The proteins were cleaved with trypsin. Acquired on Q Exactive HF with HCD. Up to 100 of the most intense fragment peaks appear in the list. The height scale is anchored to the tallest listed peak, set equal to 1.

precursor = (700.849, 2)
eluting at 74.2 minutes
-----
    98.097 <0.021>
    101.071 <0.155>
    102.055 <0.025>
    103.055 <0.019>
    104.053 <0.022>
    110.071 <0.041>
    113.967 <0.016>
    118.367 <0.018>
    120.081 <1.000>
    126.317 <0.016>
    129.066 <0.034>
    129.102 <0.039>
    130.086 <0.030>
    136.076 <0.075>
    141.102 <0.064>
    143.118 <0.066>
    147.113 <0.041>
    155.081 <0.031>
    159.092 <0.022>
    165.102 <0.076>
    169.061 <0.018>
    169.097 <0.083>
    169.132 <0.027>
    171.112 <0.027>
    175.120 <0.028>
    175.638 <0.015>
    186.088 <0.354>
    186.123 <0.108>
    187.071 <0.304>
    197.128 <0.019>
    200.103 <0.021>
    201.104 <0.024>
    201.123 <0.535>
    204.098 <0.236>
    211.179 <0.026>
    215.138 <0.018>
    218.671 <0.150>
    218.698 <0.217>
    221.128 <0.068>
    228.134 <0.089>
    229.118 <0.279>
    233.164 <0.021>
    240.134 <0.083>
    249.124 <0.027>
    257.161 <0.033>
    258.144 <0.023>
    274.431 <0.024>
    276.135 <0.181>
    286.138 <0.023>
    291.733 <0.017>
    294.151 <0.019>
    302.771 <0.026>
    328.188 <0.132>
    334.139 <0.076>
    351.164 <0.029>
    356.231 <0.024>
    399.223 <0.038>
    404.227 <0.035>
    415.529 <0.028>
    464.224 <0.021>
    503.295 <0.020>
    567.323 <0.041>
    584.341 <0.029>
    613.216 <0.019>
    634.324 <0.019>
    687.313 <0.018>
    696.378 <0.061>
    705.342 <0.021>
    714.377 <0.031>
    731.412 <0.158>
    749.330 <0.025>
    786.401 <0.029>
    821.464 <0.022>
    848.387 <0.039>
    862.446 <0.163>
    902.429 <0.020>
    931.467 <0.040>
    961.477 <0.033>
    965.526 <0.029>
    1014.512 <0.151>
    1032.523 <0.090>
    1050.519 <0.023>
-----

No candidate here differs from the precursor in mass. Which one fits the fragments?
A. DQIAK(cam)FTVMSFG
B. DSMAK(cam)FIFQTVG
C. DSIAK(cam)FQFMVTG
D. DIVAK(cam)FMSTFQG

D, which is DIVAK(cam)FMSTFQG. Totals of matched b and y ions: 0 for A, 0 for B, 1 for C and 9 for D.

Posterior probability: 0.90
Peak identities: {"y2": 204.098, "y3": 351.164, "b2": 229.118, "b3": 328.188, "b4": 399.223, "b5": 584.341, "b6": 731.412, "b7": 862.446, "b9": 1050.519, "y2-H2O": 186.088, "y2-NH3": 187.071, "y3-NH3": 334.139, "y11-H2O^2": 634.324, "b5-NH3": 567.323, "b6-NH3": 714.377, "b8-H2O": 931.467, "b9-H2O": 1032.523, "a2": 201.123, "VA-CO internal": 143.118, "VA internal": 171.112, "TF-CO internal": 221.128, "TF internal": 249.124, "AK(cam) internal": 257.161, "FQ internal": 276.135, "VAK(cam) internal": 356.231, "AK(cam)F internal": 404.227, "VAK(cam)F internal": 503.295, "immonium Q": 101.071, "immonium M": 104.053, "immonium F": 120.081}